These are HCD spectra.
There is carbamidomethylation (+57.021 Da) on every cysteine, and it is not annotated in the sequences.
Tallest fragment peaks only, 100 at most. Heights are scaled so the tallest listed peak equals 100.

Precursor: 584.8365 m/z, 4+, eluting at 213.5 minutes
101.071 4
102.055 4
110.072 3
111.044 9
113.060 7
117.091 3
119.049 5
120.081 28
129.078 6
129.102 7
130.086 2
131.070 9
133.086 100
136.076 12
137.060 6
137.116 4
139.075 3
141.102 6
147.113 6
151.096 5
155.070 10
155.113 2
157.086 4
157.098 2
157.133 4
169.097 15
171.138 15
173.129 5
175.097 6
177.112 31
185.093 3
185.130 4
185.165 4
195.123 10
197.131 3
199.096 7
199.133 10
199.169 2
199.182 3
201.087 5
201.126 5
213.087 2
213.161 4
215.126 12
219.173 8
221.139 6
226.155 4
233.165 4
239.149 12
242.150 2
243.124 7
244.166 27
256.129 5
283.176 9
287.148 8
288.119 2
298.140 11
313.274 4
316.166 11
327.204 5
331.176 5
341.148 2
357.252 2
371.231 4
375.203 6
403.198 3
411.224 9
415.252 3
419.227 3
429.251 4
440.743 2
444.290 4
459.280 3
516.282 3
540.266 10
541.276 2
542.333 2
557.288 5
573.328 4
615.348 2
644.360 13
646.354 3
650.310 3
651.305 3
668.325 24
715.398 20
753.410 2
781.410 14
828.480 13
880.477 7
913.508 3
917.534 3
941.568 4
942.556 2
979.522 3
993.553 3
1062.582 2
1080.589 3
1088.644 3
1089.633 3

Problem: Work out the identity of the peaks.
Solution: 101.071 is Imm-Q, 102.055 is Imm-E, 120.081 is Imm-F, 129.102 is y1-H2O, 130.086 is y1-NH3, 141.102 is a2, 147.113 is y1, 169.097 is b2, 226.155 is y2-H2O, 244.166 is y2, 256.129 is internal SPA, 288.119 is internal AES, 298.140 is b3, 316.166 is internal PAF, 357.252 is y3, 403.198 is internal SPAF, 411.224 is b4, 429.251 is internal PAFI, 540.266 is b5, 542.333 is internal PAFIL, 573.328 is y5, 644.360 is y6, 650.310 is b6-H2O, 651.305 is b6-NH3, 668.325 is b6, 715.398 is y7, 753.410 is a7, 781.410 is b7, 828.480 is y8, 880.477 is b8, 941.568 is y9, 1062.582 is b10-H2O, 1080.589 is b10, 1088.644 is y10

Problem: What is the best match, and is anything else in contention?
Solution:
- PAELEQIVLSPAFILAAESLPK | 99%